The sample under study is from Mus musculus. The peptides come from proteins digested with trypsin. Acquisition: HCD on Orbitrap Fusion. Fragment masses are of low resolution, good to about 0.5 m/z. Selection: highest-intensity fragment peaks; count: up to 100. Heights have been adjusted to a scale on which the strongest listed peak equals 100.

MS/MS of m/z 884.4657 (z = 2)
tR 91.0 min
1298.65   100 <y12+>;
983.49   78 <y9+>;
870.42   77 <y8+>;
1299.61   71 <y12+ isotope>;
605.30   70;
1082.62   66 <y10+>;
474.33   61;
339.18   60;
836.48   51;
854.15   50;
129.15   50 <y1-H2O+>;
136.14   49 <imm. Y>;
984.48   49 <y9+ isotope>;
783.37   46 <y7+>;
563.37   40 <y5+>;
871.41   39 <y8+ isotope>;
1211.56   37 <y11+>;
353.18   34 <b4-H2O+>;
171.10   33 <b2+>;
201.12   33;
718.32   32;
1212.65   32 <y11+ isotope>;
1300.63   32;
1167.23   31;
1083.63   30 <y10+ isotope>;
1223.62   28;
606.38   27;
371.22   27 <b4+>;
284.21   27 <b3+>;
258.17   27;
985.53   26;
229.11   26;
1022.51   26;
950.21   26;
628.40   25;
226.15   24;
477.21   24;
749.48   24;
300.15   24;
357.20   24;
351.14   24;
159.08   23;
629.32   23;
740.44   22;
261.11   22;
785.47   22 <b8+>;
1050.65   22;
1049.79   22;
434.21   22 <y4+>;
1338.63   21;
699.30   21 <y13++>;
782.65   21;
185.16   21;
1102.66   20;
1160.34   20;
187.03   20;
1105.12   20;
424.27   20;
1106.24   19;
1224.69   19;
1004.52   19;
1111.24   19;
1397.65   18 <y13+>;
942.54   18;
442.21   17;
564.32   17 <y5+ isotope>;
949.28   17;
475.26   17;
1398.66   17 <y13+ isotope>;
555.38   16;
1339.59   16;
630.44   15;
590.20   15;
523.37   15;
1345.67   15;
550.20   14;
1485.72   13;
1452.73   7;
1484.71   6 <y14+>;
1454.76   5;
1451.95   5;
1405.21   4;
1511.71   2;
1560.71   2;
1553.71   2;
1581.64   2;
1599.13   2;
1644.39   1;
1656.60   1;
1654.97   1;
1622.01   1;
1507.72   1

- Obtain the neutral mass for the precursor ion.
  From (m/z − 1.00728) × 2 we get 1766.917 Da.

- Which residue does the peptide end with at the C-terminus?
  It is lysine (K).

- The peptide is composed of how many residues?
  It contains 17 residues.

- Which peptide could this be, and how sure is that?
  1. IGLSVSEVISGYEIACK (near certain)

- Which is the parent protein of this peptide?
  T-complex protein 1 subunit theta (Cct8, P42932), residues 121 to 137; it is shared, with other genes numbering 1.